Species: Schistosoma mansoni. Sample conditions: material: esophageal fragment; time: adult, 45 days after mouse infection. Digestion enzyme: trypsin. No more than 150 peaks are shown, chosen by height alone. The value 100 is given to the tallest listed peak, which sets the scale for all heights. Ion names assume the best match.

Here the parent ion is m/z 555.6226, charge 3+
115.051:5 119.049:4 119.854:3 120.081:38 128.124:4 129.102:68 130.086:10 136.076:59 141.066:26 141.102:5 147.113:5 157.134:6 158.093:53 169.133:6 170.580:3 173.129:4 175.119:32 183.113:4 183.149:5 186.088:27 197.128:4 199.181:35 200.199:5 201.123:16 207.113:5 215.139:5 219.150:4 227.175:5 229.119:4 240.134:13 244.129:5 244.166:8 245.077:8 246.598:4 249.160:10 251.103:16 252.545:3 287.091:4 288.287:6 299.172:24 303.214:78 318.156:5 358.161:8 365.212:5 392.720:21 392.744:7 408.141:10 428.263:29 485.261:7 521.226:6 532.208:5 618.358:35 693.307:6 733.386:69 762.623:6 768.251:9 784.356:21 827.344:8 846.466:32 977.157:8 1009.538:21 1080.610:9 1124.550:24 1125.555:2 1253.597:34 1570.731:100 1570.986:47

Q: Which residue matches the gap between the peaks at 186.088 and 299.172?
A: Measured gap 113.084 versus residue mass 113.084: a match to leucine or isoleucine (L/I).

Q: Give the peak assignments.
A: 175.119 -> y1; 303.214 -> y2; 618.358 -> y5; 733.386 -> y6; 846.466 -> y7; 1009.538 -> y8; 1124.550 -> y9; 1253.597 -> y10; 186.088 -> b2; 299.172 -> b3; 158.093 -> a2; 173.129 -> internal SL-CO; 183.113 -> internal SL-H2O; 199.181 -> internal LI-CO; 201.123 -> internal SL; 227.175 -> internal LI; 229.119 -> internal ID; 244.129 -> internal DK; 245.077 -> internal ED; 358.161 -> internal IED; 408.141 -> internal EDY; 521.226 -> internal IEDY; 136.076 -> imm Y; 1125.555 -> y9 isotope

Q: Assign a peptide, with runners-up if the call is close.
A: NALIEDYIDSLDKR
Assignment confidence: 99%